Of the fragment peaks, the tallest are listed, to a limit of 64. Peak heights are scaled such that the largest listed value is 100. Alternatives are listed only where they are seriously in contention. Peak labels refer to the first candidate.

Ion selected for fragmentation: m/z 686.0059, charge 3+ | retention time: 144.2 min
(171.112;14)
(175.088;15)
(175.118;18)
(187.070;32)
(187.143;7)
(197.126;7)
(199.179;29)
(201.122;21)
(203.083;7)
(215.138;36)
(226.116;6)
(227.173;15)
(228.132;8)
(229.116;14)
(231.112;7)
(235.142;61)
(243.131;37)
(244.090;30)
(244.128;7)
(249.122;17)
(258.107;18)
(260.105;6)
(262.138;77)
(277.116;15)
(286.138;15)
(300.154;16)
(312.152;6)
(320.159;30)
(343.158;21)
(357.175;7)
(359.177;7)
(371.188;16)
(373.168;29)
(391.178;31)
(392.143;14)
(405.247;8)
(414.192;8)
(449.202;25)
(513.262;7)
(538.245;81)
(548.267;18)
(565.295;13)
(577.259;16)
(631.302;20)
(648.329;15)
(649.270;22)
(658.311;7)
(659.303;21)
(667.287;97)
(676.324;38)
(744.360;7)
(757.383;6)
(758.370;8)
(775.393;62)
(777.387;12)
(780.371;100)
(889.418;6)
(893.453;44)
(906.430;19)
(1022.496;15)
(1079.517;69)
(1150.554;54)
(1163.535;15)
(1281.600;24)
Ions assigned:
| m/z | ion |
|---|---|
| 262.138 | y2 +DK |
| 391.178 | y3 +E |
| 538.245 | y4 +F |
| 667.287 | y5 +E |
| 780.371 | y6 +L |
| 893.453 | y7 +L |
| 1022.496 | y8 +E |
| 1079.517 | y9 +G |
| 1150.554 | y10 +A |
| 1281.600 | y11 +M |
| 320.159 | b3 +VYG |
| 548.267 | b5 +LD |
| 676.324 | b6 +Q |
| 775.393 | b7 +V |
| 906.430 | b8 +M |
| 1163.535 | b11 +AGE |
| 244.128 | y2-H2O |
| 373.168 | y3-H2O |
| 658.311 | b6-H2O |
| 659.303 | b6-NH3 |
| 757.383 | b7-H2O |
| 758.370 | b7-NH3 |
| 235.142 | a2 |
| 648.329 | a6 |
| 171.112 | int(GL) |
| 175.088 | int(MA-CO) |
| 187.070 | int(GE) |
| 199.179 | int(LL-CO) |
| 201.122 | int(LD-CO) |
| 203.083 | int(MA) |
| 215.138 | int(EL-CO) |
| 227.173 | int(LL) |
| 228.132 | int(QV) |
| 229.116 | int(LD) |
| 231.112 | int(VM) |
| 243.131 | int(EL) |
| 244.090 | int(DQ) |
| 249.122 | int(EF-CO) |
| 258.107 | int(AGE) |
| 260.105 | int(MAG) |
| 277.116 | int(EF) |
| 286.138 | int(GLD) |
| 300.154 | int(GEL) |
| 343.158 | int(DQV) |
| 357.175 | int(LDQ) |
| 371.188 | int(AGEL) |
| 392.143 | int(FED) |
| 414.192 | int(GLDQ) |
| 449.202 | int(YGLD) |
Sequences that fit:
#1 VYGLDQVMAGELLEFEDK (confidence 99%)
PTMs: none | Chemical formula: C92H142N20O31S | Monoisotopic mass: 2054.9871 Da | Bonds covered: 13 of 17 | Neutral mass: 2054.996 Da | Residues whose order the peaks leave open: V1-G3, L4-D5, D17-K18

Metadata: For digestion, trypsin was used. Tandem mass spectra were obtained on Q Exactive by means of HCD fragmentation.